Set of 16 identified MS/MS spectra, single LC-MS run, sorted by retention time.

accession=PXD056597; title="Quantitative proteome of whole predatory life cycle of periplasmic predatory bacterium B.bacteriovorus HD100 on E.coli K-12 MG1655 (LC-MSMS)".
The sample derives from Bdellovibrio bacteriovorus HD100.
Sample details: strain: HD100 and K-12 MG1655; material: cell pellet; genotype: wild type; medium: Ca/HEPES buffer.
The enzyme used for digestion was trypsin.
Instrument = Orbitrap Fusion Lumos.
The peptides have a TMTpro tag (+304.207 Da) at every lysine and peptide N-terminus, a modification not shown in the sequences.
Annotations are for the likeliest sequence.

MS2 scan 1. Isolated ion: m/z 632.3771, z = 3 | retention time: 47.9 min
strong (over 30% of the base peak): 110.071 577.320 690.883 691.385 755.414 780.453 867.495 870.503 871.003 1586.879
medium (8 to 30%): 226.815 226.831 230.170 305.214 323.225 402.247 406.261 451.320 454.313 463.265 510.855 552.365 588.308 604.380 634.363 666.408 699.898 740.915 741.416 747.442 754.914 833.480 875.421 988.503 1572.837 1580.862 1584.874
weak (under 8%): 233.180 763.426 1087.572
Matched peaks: 402.247 y3 +VQR, 588.308 y5 +GE, 875.421 y8 +SAE, 988.503 y9 +I, 1087.572 y10 +V, 454.313 b3^2 +AKV, 510.855 b4^2 +I, 747.442 b9^2, 305.214 tag ion
Suggested sequence: AKVISAEGEVQR (confidence 90%)
Error: -2.0 ppm
Bonds covered: 5 of 11
Species: Bdellovibrio bacteriovorus
Observed mass: 1894.109 Da

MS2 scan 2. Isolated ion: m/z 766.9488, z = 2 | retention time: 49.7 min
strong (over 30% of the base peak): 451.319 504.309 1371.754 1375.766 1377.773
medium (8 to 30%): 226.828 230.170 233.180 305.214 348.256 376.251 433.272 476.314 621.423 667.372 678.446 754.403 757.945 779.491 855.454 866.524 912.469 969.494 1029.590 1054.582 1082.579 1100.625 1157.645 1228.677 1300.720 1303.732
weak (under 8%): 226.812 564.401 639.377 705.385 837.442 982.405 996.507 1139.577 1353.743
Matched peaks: 451.319 y1 +K, 564.401 y2 +I, 621.423 y3 +G, 678.446 y4 +G, 779.491 y5 +T, 866.524 y6 +S, 1029.590 y7 +Y, 1100.625 y8 +A, 1157.645 y9 +G, 376.251 b1 +A, 433.272 b2 +G, 504.309 b3 +A, 667.372 b4 +Y, 754.403 b5 +S, 855.454 b6 +T, 912.469 b7 +G, 969.494 b8 +G, 1082.579 b9 +I, 837.442 b6-H2O, 348.256 a1, 476.314 a3, 639.377 a4, 1054.582 a9, 757.945 p-H2O^2, 305.214 tag ion
Suggested sequence: AGAYSTGGIK (confidence 99%)
Error: -1.6 ppm
Bonds covered: 9 of 9
Species: Bdellovibrio bacteriovorus
Observed mass: 1531.883 Da

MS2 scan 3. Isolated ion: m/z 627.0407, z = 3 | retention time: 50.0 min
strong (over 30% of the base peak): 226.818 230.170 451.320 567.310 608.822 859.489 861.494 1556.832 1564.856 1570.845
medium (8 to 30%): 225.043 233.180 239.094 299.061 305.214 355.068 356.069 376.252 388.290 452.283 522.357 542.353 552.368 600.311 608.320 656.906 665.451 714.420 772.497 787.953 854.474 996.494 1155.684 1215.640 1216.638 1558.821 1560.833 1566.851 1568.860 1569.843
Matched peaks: 451.320 y1 +K, 542.353 y4^2 +AEK, 656.906 y7^2 +GTA, 714.420 y8^2 +D, 452.283 b1 +F, 567.310 b2 +D, 996.494 b7, 305.214 tag ion
Suggested sequence: FDGTAAEKK (confidence 90%)
Error: -1.6 ppm
Bonds covered: 5 of 8
Species: Bdellovibrio bacteriovorus
Observed mass: 1878.100 Da

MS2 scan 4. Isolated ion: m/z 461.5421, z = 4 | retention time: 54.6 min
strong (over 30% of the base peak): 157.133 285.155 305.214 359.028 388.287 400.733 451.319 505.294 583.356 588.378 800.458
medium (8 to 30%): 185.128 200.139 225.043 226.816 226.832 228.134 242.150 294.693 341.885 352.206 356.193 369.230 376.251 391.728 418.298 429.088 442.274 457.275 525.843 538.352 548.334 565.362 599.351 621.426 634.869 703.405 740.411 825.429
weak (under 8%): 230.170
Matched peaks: 451.319 y1 +K, 565.362 y2 +N, 376.251 b1 +A, 505.294 b2 +E, 525.843 b4^2 +IK, 583.356 b5^2 +D, 548.334 y2-NH3, 305.214 tag ion
Suggested sequence: AEIKDLNK (confidence 99%)
Error: -0.2 ppm
Bonds covered: 6 of 7
Species: Bdellovibrio bacteriovorus
Observed mass: 1842.139 Da

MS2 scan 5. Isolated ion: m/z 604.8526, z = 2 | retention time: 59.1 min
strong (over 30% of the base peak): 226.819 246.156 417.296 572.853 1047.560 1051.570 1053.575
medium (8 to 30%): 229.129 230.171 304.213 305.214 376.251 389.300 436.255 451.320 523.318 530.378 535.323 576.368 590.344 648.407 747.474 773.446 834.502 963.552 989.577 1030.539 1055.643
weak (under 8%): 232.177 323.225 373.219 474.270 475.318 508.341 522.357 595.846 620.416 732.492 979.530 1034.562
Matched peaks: 246.156 y2 +AR, 773.446 y7, 436.255 b1 +M, 535.323 b2 +V, 648.407 b3 +L, 747.474 b4 +V, 834.502 b5 +S, 963.552 b6 +E, 229.129 y2-NH3, 620.416 a3, 595.846 p-H2O^2, 305.214 tag ion
Suggested sequence: MVLVSEAR (confidence 99%)
Error: -1.1 ppm
Bonds covered: 6 of 7
Species: Bdellovibrio bacteriovorus
Observed mass: 1207.691 Da

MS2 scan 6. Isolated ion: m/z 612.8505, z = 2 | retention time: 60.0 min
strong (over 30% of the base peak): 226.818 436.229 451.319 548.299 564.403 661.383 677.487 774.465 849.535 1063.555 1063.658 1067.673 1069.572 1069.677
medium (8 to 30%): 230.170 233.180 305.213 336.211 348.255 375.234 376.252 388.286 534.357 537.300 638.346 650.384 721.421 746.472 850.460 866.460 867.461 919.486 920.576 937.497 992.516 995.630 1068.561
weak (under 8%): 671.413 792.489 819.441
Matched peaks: 375.234 y3 +SLR, 819.441 y7, 537.300 b2 +TM, 650.384 b3 +L, 721.421 b4 +A, 850.460 b5 +E, 937.497 b6 +S, 919.486 b6-H2O, 305.213 tag ion
Suggested sequence: TMLAESLR (confidence 90%)
Error: -0.3 ppm
Bonds covered: 6 of 7
Species: Bdellovibrio bacteriovorus
Observed mass: 1223.686 Da

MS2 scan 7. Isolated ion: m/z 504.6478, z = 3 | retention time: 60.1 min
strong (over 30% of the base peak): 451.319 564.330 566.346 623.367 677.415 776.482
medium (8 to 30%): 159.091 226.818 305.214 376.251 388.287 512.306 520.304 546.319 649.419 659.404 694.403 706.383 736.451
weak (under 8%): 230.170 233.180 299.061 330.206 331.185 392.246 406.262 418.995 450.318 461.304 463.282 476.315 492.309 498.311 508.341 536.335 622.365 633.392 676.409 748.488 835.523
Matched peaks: 451.319 y1 +K, 566.346 y2 +D, 623.367 y3 +G, 736.451 y4 +I, 835.523 y5 +V, 406.262 b1 +T, 463.282 b2 +G, 564.330 b3 +T, 677.415 b4 +I, 776.482 b5 +V, 546.319 b3-H2O, 659.404 b4-H2O, 536.335 a3, 649.419 a4, 748.488 a5, 305.214 tag ion
Suggested sequence: TGTIVIGDK (confidence 99%)
Error: -0.0 ppm
Bonds covered: 8 of 8
Species: Bdellovibrio bacteriovorus
Observed mass: 1510.922 Da

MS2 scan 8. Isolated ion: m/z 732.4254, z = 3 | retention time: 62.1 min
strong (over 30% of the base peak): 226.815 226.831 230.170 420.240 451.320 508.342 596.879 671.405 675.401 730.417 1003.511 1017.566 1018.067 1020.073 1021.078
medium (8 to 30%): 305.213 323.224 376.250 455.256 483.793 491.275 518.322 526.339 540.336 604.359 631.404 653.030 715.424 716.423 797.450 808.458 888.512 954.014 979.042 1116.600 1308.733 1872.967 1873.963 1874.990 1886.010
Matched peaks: 730.417 y6, 1003.511 y9 +SAD, 1116.600 y10 +L, 888.512 y13^2 +KNL, 420.240 b1 +D, 483.793 b3^2 +KN, 540.336 b4^2 +L, 596.879 b5^2 +L, 797.450 b9^2, 305.213 tag ion
Suggested sequence: DKNLLSADQLQSVR (confidence 90%)
Error: -1.0 ppm
Bonds covered: 6 of 13
Species: Bdellovibrio bacteriovorus
Observed mass: 2194.254 Da

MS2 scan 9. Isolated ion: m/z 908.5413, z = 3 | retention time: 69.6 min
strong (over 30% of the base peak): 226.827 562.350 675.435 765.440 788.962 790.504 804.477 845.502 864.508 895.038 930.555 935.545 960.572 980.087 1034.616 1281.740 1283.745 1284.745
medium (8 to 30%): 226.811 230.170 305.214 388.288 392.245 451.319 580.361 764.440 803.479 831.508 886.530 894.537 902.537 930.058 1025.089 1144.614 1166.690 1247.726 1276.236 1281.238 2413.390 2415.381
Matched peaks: 451.319 y1 +K, 580.361 y2 +E, 765.440 y4 +GQ, 864.508 y5 +V, 935.545 y6 +A, 1034.616 y7 +V, 790.504 y9^2 +KI, 960.572 y12^2 +PQD, 1025.089 y13^2 +E, 1166.690 y16^2 +GLI, 392.245 b1 +S, 562.350 b3 +GL, 675.435 b4 +I, 804.477 b5 +E, 1144.614 b8 +PQD, 788.962 b9^2 +K, 845.502 b10^2 +I, 895.038 b11^2 +V, 930.555 b12^2 +A, 980.087 b13^2 +V, 886.530 b11-NH3^2, 902.537 p-H2O^3, 305.214 tag ion
Suggested sequence: SGLIEPQDKIVAVGQEK (confidence 99%)
Error: -1.1 ppm
Bonds covered: 12 of 16
Species: Bdellovibrio bacteriovorus
Observed mass: 2722.602 Da

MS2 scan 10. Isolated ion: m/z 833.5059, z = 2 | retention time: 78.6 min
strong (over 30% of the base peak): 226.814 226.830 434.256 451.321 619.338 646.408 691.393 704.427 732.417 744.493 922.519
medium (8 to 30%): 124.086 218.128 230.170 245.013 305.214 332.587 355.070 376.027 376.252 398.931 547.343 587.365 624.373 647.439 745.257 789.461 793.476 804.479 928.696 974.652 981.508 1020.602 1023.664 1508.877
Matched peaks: 451.321 y1 +K, 647.439 y3 +PV, 744.493 y4 +P, 1020.602 y6 +FE, 434.256 b1 +E, 547.343 b2 +L, 646.408 b3 +V, 793.476 b4 +F, 922.519 b5 +E, 305.214 tag ion
Suggested sequence: ELVFEPPVK (confidence 99%)
Error: -1.6 ppm
Bonds covered: 7 of 8
Species: Bdellovibrio bacteriovorus
Observed mass: 1664.997 Da

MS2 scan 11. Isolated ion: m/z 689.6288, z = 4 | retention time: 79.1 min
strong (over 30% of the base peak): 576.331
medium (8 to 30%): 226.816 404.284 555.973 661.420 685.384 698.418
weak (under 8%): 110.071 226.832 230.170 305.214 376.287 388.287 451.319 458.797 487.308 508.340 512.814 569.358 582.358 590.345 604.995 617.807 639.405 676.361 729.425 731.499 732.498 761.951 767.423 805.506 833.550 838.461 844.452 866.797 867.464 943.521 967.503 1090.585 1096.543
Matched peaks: 451.319 y1 +K, 582.358 y2 +M, 729.425 y3 +F, 844.452 y4 +D, 943.521 y5 +V, 1090.585 y6 +F, 761.951 y7^2 +K, 767.423 b4, 838.461 b5 +A, 967.503 b6 +E, 1096.543 b7 +E, 555.973 b9^3 +HK, 604.995 b10^3 +F, 676.361 b12^3 +VD, 110.071 H immonium, 305.214 tag ion
Suggested sequence: LGYEAEEHKFVDFMK (confidence 99%)
Error: -0.4 ppm
Bonds covered: 11 of 14
Species: Bdellovibrio bacteriovorus
Observed mass: 2754.486 Da

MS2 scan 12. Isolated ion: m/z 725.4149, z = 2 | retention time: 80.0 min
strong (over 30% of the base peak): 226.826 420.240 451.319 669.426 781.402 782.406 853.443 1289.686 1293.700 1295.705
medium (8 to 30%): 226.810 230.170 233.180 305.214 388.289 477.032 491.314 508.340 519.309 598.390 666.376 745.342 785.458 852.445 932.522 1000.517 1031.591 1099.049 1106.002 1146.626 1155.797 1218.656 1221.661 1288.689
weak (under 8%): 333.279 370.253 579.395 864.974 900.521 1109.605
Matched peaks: 451.319 y1 +K, 598.390 y2 +F, 669.426 y3 +A, 420.240 b1 +D, 519.309 b2 +V, 666.376 b3 +F, 781.402 b4 +D, 852.445 b5 +A, 491.314 a2, 305.214 tag ion, 782.406 b4+i
Suggested sequence: DVFDAFK (confidence 99%)
Error: -0.6 ppm
Bonds covered: 6 of 6
Species: Bdellovibrio bacteriovorus
Observed mass: 1448.815 Da

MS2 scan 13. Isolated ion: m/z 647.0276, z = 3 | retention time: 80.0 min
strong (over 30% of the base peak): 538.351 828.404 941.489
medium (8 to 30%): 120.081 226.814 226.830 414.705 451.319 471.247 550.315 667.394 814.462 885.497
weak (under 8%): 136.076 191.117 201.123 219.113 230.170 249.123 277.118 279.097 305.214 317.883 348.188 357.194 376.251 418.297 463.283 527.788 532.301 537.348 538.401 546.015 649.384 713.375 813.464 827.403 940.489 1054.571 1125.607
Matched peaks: 451.319 y1 +K, 538.351 y2 +S, 667.394 y3 +E, 814.462 y4 +F, 885.497 y5 +A, 376.251 b1 +A, 463.283 b2 +S, 550.315 b3 +S, 713.375 b4 +Y, 828.404 b5 +D, 941.489 b6 +L, 1054.571 b7 +L, 1125.607 b8 +A, 649.384 y3-H2O, 532.301 b3-H2O, 191.117 AF-CO internal, 219.113 AF internal, 249.123 FE-CO internal, 277.118 FE internal, 279.097 YD internal, 120.081 F immonium, 136.076 Y immonium, 305.214 tag ion
Suggested sequence: ASSYDLLAFESK (confidence 99%)
Error: +0.7 ppm
Bonds covered: 11 of 11
Species: Bdellovibrio bacteriovorus
Observed mass: 1938.061 Da

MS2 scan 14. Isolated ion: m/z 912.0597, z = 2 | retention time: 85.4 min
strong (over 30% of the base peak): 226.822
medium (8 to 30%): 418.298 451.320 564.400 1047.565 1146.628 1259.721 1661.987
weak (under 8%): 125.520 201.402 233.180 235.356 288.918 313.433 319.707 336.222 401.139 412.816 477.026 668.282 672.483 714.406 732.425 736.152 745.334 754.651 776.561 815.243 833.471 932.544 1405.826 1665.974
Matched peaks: 451.320 y1 +K, 564.400 y2 +L, 776.561 y4 +VL, 1405.826 y10, 418.298 b1 +L, 732.425 b4 +AQD, 833.471 b5 +T, 932.544 b6 +V, 1047.565 b7 +D, 1146.628 b8 +V, 1259.721 b9 +L, 714.406 b4-H2O
Suggested sequence: LAQDTVDVLLK (confidence 99%)
Error: -0.7 ppm
Bonds covered: 8 of 10
Species: Bdellovibrio bacteriovorus
Observed mass: 1822.105 Da

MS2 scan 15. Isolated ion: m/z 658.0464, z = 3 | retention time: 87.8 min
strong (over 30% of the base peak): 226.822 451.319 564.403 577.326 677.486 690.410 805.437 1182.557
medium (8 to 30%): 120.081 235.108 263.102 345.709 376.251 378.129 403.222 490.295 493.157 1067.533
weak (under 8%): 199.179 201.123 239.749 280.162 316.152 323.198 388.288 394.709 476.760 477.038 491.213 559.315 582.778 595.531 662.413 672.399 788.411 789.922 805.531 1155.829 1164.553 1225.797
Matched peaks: 451.319 y1 +K, 564.403 y2 +L, 677.486 y3 +L, 376.251 b1 +A, 490.295 b2 +N, 577.326 b3 +S, 690.410 b4 +L, 805.437 b5 +D, 1067.533 b7 +FD, 1182.557 b8 +D, 559.315 b3-H2O, 672.399 b4-H2O, 788.411 b5-NH3, 1164.553 b8-H2O, 662.413 a4, 201.123 SL internal, 235.108 DF-CO internal, 263.102 DF internal, 316.152 SLD internal, 378.129 DFD internal, 491.213 LDFD internal, 493.157 DFDD internal, 120.081 F immonium
Suggested sequence: ANSLDFDDLLLK (confidence 99%)
Error: -0.0 ppm
Bonds covered: 10 of 11
Species: Bdellovibrio bacteriovorus
Observed mass: 1971.117 Da

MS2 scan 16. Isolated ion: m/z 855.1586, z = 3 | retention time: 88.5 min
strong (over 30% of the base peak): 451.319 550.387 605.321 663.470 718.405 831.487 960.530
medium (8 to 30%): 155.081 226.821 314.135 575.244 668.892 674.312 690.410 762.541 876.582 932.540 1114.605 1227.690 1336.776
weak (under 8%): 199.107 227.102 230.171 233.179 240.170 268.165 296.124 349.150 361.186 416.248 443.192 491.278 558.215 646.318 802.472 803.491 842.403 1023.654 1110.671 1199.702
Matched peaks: 451.319 y1 +K, 550.387 y2 +V, 663.470 y3 +L, 762.541 y4 +V, 876.582 y5 +N, 1023.654 y6 +F, 1336.776 y9 +PES, 668.892 y9^2, 802.472 y12^2 +PGL, 491.278 b2 +GE, 605.321 b3 +N, 718.405 b4 +I, 831.487 b5 +L, 960.530 b6 +E, 1114.605 b8 +PG, 1227.690 b9 +L, 690.410 a4, 803.491 a5, 932.540 a6, 1199.702 a9, 155.081 PG internal, 199.107 EP-CO internal, 227.102 EP internal, 268.165 PGL internal, 296.124 PES-H2O internal, 314.135 PES internal, 349.150 SFN internal, 361.186 FNV internal, 575.244 PESFN internal, 674.312 PESFNV internal
Suggested sequence: GENILEPGLPESFNVLVK (confidence 99%)
Error: -0.6 ppm
Bonds covered: 13 of 17
Species: Bdellovibrio bacteriovorus
Observed mass: 2562.454 Da